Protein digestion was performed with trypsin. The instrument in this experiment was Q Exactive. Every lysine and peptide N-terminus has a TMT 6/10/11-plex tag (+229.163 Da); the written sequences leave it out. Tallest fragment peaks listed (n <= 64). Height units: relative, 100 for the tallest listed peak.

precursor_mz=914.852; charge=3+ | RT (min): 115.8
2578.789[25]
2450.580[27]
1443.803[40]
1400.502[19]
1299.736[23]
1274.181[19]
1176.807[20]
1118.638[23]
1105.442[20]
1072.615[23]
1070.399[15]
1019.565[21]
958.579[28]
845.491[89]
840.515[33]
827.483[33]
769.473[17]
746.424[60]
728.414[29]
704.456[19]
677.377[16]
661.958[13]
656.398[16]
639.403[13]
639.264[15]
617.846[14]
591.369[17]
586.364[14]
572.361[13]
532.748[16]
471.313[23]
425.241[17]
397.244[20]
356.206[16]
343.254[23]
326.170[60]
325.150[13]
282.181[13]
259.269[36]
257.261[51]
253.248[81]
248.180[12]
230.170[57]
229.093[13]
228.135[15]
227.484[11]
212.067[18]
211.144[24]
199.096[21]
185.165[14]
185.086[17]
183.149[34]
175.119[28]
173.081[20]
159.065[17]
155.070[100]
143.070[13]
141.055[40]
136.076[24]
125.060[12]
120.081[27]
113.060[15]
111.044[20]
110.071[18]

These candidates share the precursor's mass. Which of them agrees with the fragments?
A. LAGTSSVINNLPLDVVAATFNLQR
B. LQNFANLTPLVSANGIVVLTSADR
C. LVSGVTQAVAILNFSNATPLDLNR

Candidate A. Count the b and y ions that match: 13 for A, 3 for B and 2 for C.

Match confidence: 0.99
Fragment assignments: 845.49 b(7)+ | 326.17 int(PLD) | 746.42 b(6)+ | 230.17 cleaved tag | 1443.80 y(13)+ | 827.48 b(7)-H2O+ | 728.41 b(6)-H2O+ | 958.58 b(8)+ | 175.12 y(1)+ | 120.08 immonium F | 471.31 b(3)+ | 343.25 b(1)+ | 1118.64 y(10)+ | 1299.74 b(11)+ | 1072.62 b(9)+ | 1019.57 y(9)+ | 425.24 int(PLDV) | 677.38 y(5)+ | 572.36 b(4)+